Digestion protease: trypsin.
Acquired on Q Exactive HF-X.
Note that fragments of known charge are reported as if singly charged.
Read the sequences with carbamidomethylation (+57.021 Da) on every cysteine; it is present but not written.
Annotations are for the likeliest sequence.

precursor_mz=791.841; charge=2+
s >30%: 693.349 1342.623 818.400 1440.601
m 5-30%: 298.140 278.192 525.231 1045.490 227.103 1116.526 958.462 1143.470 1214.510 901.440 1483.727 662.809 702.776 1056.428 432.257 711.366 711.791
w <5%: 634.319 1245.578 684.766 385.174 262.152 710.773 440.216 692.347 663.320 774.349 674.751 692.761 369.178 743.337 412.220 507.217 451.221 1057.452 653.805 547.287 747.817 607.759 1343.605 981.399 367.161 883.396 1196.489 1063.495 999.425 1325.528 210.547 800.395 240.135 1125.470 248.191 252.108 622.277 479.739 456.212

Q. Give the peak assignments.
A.
y2: 262.152
y4: 432.257
y5: 547.287
y6: 634.319
y8: 818.400
y9: 999.425
y10: 1056.428
y11: 1143.470
y12: 1214.510
y12^2: 607.759
y14: 1440.601
b3: 240.135
b4: 369.178
b5: 440.216
y8-H2O: 800.395
y9-H3PO4: 901.440
y9-H2O: 981.399
y9-H3PO4^2: 451.221
y10-H3PO4: 958.462
y10-H3PO4^2: 479.739
y11-H3PO4: 1045.490
y11-H2O: 1125.470
y12-H3PO4: 1116.526
y12-H2O: 1196.489
y13-H3PO4: 1245.578
y13-H2O: 1325.528
y14-H3PO4: 1342.623
y15-NH3^2: 747.817
a5: 412.220
int. PE: 227.103
int. APE: 298.140
int. PEAS: 385.174

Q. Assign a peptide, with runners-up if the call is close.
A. AAPEASGT(+79.97)PSSDAVSR, 99%

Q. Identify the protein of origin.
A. Coronin-1A (CORO1A, P31146), residues 417 to 432.

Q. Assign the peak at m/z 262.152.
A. The peak at m/z 262.152 belongs to y2, i.e. the last 2 residues (SR), charge 1+.

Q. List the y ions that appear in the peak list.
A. y2, y4, y5, y6, y8, y9, y10, y11, y12 and y14.